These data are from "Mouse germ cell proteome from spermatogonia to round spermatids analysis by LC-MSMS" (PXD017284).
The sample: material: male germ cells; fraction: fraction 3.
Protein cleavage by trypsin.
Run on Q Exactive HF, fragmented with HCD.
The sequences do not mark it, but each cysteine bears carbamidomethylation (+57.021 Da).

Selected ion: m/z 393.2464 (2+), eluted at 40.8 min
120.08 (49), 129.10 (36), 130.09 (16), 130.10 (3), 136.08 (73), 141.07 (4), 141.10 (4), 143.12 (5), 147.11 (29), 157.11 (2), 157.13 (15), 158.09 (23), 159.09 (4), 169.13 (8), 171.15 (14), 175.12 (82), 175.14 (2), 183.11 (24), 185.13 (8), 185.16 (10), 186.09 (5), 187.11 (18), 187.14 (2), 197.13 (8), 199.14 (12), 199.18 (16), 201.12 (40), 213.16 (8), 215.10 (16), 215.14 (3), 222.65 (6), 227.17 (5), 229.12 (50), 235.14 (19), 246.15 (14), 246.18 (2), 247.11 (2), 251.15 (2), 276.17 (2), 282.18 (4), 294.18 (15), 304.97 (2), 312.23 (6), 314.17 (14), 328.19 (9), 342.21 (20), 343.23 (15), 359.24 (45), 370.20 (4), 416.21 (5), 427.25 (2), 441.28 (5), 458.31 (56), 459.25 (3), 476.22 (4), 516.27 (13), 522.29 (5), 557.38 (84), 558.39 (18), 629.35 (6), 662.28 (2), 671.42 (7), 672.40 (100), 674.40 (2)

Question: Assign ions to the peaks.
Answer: 175.12 y1 | 246.15 y2 | 359.24 y3 | 458.31 y4 | 557.38 y5 | 672.40 y6 | 229.12 b2 | 328.19 b3 | 427.25 b4 | 157.11 y1-H2O | 158.09 y1-NH3 | 342.21 y3-NH3 | 441.28 y4-NH3 | 201.12 a2 | 157.13 internal LA-CO | 171.15 internal VV-CO | 185.13 internal LA | 185.16 internal VL-CO | 187.11 internal DV-CO | 199.14 internal VV | 213.16 internal VL | 215.10 internal DV | 312.23 internal VVL | 314.17 internal DVV

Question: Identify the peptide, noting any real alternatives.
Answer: IDVVLAR (95%)